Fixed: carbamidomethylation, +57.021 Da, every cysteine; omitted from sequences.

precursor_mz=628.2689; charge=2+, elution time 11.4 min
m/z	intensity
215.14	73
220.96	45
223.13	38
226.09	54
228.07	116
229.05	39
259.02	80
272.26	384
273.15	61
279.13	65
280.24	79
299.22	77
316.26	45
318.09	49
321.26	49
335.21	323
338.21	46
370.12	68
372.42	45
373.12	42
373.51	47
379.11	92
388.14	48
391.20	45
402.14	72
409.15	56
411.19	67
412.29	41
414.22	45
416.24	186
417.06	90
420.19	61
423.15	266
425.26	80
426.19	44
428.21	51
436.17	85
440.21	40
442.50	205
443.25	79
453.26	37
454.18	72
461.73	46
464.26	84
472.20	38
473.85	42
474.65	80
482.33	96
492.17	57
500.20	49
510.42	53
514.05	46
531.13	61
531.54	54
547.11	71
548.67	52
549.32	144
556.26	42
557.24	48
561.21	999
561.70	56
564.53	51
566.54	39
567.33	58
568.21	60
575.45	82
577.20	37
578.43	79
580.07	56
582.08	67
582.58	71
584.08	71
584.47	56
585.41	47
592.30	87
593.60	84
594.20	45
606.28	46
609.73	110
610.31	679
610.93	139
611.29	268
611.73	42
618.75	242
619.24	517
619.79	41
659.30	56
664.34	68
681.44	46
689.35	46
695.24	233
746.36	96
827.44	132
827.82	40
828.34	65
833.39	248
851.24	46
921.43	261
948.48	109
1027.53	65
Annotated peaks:
y2-NH3 318.09
y2 335.21
b4 423.15
y3 464.26
y8++ 474.65
b5-H2O 492.17
y4 561.21
p-H2O++ 619.24
y5 689.35
b7 695.24
y6 746.36
y7 833.39
b9 921.43
y8 948.48
Top candidate: SGYDSGKPECR, confident
Modifications: only the fixed ones | Elemental formula: C50H78N16O20S | Monoisotopic mass: 1254.5299 Da | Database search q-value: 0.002 | Source protein: C3H1-type domain-containing protein (AB1Y20_018898, A0AB34JPR5) | Position in protein: 119-129 | Organism: Prymnesium parvum | Neutral mass: 1254.523 Da

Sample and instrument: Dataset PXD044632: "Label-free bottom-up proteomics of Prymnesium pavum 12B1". The sample is from Prymnesium parvum. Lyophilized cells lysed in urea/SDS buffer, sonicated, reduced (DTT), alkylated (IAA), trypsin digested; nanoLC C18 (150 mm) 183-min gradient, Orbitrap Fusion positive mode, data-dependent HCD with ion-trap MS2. Sample conditions: strain: 12B1; material: lyophilized cell pellet; extract: tryptic peptides (urea/SDS lysate). Protease used: trypsin. Peptides were fragmented with CID and the spectra were recorded on Orbitrap Fusion. The fragment scans are low resolution (about ±0.5 m/z).